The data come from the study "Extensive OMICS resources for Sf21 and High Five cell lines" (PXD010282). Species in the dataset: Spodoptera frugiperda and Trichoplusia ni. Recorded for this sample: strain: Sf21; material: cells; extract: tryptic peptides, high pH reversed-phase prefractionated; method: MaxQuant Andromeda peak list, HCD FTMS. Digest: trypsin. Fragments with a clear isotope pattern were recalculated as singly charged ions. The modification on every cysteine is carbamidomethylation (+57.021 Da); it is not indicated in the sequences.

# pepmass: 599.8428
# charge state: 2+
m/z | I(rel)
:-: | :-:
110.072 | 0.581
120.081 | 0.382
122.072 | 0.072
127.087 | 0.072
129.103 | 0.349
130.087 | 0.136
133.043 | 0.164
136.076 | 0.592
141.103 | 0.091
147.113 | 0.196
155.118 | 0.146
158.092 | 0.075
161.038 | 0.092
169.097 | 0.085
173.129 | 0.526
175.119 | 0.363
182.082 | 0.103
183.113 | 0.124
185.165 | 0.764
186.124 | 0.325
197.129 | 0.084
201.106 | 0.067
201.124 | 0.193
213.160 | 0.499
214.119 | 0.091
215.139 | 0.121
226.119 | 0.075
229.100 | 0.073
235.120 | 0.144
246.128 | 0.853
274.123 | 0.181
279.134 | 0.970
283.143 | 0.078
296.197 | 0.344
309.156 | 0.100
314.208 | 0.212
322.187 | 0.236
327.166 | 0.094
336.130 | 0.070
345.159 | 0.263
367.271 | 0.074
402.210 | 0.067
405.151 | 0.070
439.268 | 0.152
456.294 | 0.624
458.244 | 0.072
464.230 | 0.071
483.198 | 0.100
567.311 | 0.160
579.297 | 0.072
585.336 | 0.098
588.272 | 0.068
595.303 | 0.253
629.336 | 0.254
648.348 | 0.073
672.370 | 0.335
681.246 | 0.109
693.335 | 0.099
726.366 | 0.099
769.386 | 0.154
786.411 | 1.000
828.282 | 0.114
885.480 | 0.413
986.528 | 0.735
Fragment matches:
786.411 y7
185.165 a2
986.528 y9
456.294 y4
213.160 b2
885.480 y8
175.119 y1
296.197 b3-H2O
672.370 y6
314.208 b3
769.386 y7-NH3
439.268 y4-NH3
726.366 b7-NH3
585.336 y5
158.092 y1-NH3
Best hit: VLTVNSEPLAR (0.99)
Formula: C52H91N15O17
Calculated monoisotopic mass: 1197.6717 Da
Backbone bonds with an ion: 7 of 10
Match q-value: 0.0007
From protein: SFRICE_022803 (SFRICE_022803, A0A2H1VS10)
Taxon: Spodoptera frugiperda
Precursor neutral mass: 1197.671 Da
Order not fixed by the main ion series: V1-L2, P8-A10